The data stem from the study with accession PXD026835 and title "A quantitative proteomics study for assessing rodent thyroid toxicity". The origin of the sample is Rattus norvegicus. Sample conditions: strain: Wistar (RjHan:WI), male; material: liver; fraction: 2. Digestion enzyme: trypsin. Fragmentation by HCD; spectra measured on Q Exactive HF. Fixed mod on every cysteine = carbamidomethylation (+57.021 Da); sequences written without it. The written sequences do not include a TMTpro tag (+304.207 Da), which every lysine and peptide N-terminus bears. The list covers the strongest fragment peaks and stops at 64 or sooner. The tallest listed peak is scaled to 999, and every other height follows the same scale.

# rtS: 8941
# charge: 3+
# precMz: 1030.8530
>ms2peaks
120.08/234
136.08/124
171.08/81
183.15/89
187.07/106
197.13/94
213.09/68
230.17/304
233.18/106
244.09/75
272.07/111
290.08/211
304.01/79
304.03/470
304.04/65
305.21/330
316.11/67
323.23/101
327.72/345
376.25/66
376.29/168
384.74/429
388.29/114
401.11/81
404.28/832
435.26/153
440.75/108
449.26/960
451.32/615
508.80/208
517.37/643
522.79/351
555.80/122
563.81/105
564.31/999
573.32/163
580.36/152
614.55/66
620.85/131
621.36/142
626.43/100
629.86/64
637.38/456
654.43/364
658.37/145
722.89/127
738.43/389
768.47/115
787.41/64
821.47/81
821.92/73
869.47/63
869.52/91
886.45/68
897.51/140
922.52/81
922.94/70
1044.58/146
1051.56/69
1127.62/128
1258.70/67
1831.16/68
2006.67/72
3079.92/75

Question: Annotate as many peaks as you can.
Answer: b7-H2O++ 564.31, b5++ 449.26, b1 404.28, b2 517.37, y1 451.32, y3 637.38, b4++ 384.74, y4 738.43, b3 654.43, b6++ 522.79, b3++ 327.72, intact tag 305.21, F immonium 120.08, internal EC 290.08, a1 376.29, b7++ 573.32, y2 580.36, b6 1044.58, b9++ 658.37, b8-H2O++ isotope 621.36, b5 897.51, b8-H2O++ 620.85, b7-H2O 1127.62, b10++ 722.89, b4 768.47, internal EC-H2O 272.07, b5-NH3++ 440.75, internal GE 187.07, a3 626.43, a5 869.52, y6-CH4SO 922.52, y5-CH4SO 821.47, internal NE 244.09, b13-H2O++ 922.94, y7-CH4SO 1051.56, b8 1258.70, internal GEE 316.11, b11++ 787.41, b8++ 629.86

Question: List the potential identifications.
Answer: VIHNEFTLGEECELETM(+15.99)TGEK 90%